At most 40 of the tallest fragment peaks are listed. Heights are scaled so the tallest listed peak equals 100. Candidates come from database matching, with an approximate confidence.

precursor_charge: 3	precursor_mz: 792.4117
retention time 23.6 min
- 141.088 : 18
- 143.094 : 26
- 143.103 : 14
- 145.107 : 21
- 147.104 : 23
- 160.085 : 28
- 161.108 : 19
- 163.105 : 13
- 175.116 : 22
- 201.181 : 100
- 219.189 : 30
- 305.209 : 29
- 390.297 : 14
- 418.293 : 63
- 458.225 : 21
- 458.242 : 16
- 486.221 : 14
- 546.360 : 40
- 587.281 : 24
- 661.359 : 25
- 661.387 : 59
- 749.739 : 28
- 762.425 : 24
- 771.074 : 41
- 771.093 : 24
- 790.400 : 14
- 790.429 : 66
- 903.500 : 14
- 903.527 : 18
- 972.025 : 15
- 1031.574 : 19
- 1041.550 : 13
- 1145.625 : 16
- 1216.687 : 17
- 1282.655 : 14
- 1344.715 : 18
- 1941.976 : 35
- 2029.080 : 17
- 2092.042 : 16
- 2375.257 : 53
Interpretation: (+304.21)-LQDEIQNM(+15.99)K(+304.21)EEM(+15.99)AR
Match probability: 99%
Next best: none
Modified residues: an iTRAQ 8-plex tag on the N-terminus, oxidation on M8, an iTRAQ 8-plex tag on K9 and oxidation on M12
Chemical formula: C84[13C]14H167N27[15N]2O34S2
Calculated monoisotopic mass: 2374.2082 Da
Backbone bonds with an ion: 8 of 13
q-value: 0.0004
Protein's organism: Mus musculus
Observed mass: 2374.213 Da
Fragment ions: 175.116 y1 | 390.297 a1 | 418.293 b1 | 458.242 y4-CH4SO | 486.221 QDEI internal | 546.360 b2 | 587.281 y5-CH4SO | 661.387 b3 | 790.429 b4 | 903.500 b5 | 1031.574 b6 | 1145.625 b7

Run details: Material from Mus musculus was analysed. Recorded for this sample: material: cultured fibroblast cells; time: 24 h treatment; medium: DMEM with 10% fetal bovine serum; mixed in run: normal NIH-3T3 and Ras-transformed NIH-3T3 cells treated with vehicle (DMSO), geldanamycin, PU-H71 or pochoxime A. The digesting enzyme was trypsin. The measurements were made on TripleTOF 5600.